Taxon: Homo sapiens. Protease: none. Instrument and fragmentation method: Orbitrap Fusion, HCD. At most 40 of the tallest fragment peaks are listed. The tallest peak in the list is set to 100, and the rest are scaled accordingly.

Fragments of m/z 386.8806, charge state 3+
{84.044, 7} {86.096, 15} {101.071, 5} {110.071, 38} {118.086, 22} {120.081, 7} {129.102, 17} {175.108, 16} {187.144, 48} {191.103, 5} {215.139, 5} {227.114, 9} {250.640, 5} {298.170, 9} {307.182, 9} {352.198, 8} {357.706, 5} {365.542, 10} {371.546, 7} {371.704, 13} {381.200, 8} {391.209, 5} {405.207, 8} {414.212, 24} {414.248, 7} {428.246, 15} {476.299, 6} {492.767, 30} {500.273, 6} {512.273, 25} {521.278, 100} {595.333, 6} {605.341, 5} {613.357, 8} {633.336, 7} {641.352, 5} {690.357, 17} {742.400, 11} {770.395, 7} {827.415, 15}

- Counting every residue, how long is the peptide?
  It contains 10 residues.

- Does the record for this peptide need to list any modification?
  No, there is none to report.

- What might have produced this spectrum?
  TLHSRFLEGV - secure

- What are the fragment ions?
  {"521.28": "b9 2+", "187.14": "a2", "110.07": "immonium H", "492.77": "b8 2+", "512.27": "b9-H2O 2+", "118.09": "y1", "175.11": "y2", "428.25": "b7 2+", "86.10": "immonium L/I", "371.70": "b6 2+", "742.40": "b6", "298.17": "b5 2+", "352.20": "b3", "381.20": "int(HSR)", "120.08": "immonium F", "84.04": "immonium E-H2O", "595.33": "b5", "391.21": "int(SRF)", "215.14": "b2"}

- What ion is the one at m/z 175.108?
  The signal at m/z 175.108 is annotated y2: the last 2 residues (GV), charge 1+.

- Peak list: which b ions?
  b2, b3, b5, b6, b7, b8 and b9.